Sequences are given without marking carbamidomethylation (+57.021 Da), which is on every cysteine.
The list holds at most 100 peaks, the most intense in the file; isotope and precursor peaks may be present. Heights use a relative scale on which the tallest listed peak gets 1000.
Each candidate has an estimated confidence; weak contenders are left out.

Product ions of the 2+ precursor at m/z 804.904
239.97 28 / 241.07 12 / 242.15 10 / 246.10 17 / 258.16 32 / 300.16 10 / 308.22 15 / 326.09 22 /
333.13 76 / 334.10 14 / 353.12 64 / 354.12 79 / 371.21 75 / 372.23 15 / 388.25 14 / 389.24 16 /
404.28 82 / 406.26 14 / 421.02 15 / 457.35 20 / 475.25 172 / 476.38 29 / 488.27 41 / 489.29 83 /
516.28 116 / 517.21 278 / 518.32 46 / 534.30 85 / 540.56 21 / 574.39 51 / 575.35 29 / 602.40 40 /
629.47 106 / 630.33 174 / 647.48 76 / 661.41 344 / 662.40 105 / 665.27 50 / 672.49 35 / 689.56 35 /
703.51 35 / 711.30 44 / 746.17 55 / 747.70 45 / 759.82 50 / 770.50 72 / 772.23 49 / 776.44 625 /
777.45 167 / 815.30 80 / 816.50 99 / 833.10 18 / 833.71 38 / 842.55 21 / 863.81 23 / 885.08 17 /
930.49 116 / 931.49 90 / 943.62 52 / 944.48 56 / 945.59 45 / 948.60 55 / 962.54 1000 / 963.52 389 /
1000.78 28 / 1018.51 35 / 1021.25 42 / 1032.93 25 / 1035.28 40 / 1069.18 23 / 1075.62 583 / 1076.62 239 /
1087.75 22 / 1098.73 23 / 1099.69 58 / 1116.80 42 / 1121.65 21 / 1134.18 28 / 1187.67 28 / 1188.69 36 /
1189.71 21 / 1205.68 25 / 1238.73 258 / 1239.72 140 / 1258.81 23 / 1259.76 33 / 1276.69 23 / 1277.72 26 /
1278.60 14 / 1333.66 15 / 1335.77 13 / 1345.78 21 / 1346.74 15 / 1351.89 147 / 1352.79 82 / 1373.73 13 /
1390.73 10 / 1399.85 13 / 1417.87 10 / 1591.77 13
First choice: QELYLWDSVAASAR, high
Chemical formula: C72H109N19O23
Theoretical neutral mass: 1607.7944 Da
Share of listed intensity explained: 77%
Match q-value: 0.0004
Neutral mass: 1607.793 Da
Peak annotations:
258.16	b2
333.13	y3
354.12	b3-NH3
371.21	b3
372.23	b3 13C
404.28	y4
475.25	y5
476.38	y5 13C
516.28	b4-H2O
517.21	b4-NH3
518.32	b4-NH3 13C
534.30	b4
574.39	y6
629.47	b5-H2O
630.33	b5-NH3
647.48	b5
661.41	y7
662.40	y7 13C
776.44	y8
777.45	y8 13C
816.50	b6-NH3
930.49	b7-H2O
944.48	y9-H2O
948.60	b7
962.54	y9
963.52	y9 13C
1018.51	b8-NH3
1075.62	y10
1076.62	y10 13C
1187.67	b10-H2O
1188.69	b10-NH3
1189.71	b10-NH3 13C
1205.68	b10
1238.73	y11
1239.72	y11 13C
1258.81	b11-H2O
1259.76	b11-NH3
1276.69	b11
1345.78	b12-H2O
1351.89	y12
1352.79	y12 13C

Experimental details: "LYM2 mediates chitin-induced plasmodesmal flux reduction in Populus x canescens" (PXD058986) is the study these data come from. The analysed material came from Populus tremula x Populus alba. Conditions of this sample: strain: INRA 717-1B4; material: leaf; extract: chitin bead affinity pull-down, SDS-PAGE gel slice in-gel tryptic digest. Digestion was done with trypsin. Mass spectrometer: LTQ Orbitrap Velos. Fragments were measured at unit resolution, so match them within 0.5 m/z.